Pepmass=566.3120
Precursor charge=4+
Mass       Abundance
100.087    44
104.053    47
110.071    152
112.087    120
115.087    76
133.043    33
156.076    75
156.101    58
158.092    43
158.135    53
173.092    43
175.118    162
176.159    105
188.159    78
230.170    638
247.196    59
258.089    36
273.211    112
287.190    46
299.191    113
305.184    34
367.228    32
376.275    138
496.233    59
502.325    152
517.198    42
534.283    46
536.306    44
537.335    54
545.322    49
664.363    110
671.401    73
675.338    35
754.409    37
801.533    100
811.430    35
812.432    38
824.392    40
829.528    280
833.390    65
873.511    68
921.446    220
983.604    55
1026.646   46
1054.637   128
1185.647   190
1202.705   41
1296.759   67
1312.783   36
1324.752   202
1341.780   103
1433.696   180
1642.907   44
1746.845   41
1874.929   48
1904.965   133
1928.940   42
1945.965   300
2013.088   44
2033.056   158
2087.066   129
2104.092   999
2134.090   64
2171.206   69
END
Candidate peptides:
#1 [TMT6plex]-GAGGK[TMT6plex]PGAMRPC[Carbamidomethyl]AGC[Carbamidomethyl]K[TMT6plex] - 99%
Modified residues: a TMT 6/10/11-plex tag on the N-terminus, a TMT 6/10/11-plex tag on K5, carbamidomethylation on C12, carbamidomethylation on C15 and a TMT 6/10/11-plex tag on K16; Theoretical neutral mass: 2261.2164 Da; Intensity explained: 36%; Bonds covered: 9 of 15; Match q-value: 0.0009; From protein: Uncharacterized protein (NEMVEDRAFT_v1g118966, A7SHV1); Position in protein: 144-159; Order taken from the database: A2-K5, P6-G7, M9-R10, A13-G14
Interpreted peaks:
376.275	y(1)
536.306	y(2)
664.363	y(4)
824.392	y(5)
921.446	y(6)
1433.696	y(11)
287.190	b(1)
829.528	b(5)
983.604	b(7)
1054.637	b(8)
1341.780	b(10)
1324.752	b(10)-NH3
801.533	a(5)
1026.646	a(8)
104.053	Imm-M
112.087	Imm-R-NH3
133.043	Imm-C(cam)
230.170	tag ion

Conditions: This sample is of Nematostella vectensis origin. Digested with trypsin. The instrument in this experiment was Q Exactive.